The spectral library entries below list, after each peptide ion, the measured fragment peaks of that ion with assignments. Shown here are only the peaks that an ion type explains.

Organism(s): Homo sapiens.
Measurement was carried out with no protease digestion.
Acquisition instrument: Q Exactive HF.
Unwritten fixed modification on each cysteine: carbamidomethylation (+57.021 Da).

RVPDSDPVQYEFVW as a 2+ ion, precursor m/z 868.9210
-----
mz[1286.601] = 100 (b11)
mz[994.496] = 66 (b9)
mz[1157.551] = 55 (b10)
mz[1433.677] = 52 (b12)
mz[120.081] = 26 (Imm-F)
mz[866.437] = 24 (b8)
mz[1532.745] = 21 (b13)
mz[670.315] = 21 (b6)
mz[205.098] = 16 (y1)
mz[136.076] = 16 (Imm-Y)
mz[304.166] = 13 (y2)
mz[293.113] = 12 (int YE)
mz[325.188] = 6 (int PVQ)
mz[159.092] = 6 (Imm-W)
mz[256.177] = 6 (b2)
mz[440.182] = 5 (int YEF)
mz[421.173] = 4 (int QYE)
mz[433.722] = 4 (b8^2+)
mz[219.150] = 4 (int FV-CO)
mz[415.147] = 4 (int PDSD)
mz[247.144] = 4 (int FV)
mz[265.119] = 3 (int YE-CO)
mz[277.119] = 3 (int EF)
mz[169.134] = 3 (int VP-CO)
mz[197.129] = 3 (int VP)
mz[570.773] = 2 (b10-NH3^2+)
mz[228.135] = 2 (int VQ)
mz[213.087] = 2 (int PD)
mz[384.187] = 2 (b7^2+)
mz[292.128] = 2 (int QY)
mz[249.125] = 2 (int EF-CO)
mz[185.092] = 2 (int PD-CO)
mz[767.373] = 1 (b7)
-----
Certainty: 99%

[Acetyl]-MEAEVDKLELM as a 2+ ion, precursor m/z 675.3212
-----
mz[263.142] = 100 (y2)
mz[303.101] = 93 (b2)
mz[150.059] = 86 (y1)
mz[374.139] = 81 (b3)
mz[503.181] = 78 (b4)
mz[174.059] = 47 (b1)
mz[1087.496] = 34 (b9)
mz[146.064] = 30 (a1)
mz[748.386] = 27 (y6)
mz[602.248] = 26 (b5)
mz[958.461] = 26 (b8)
-----
Certainty: 99%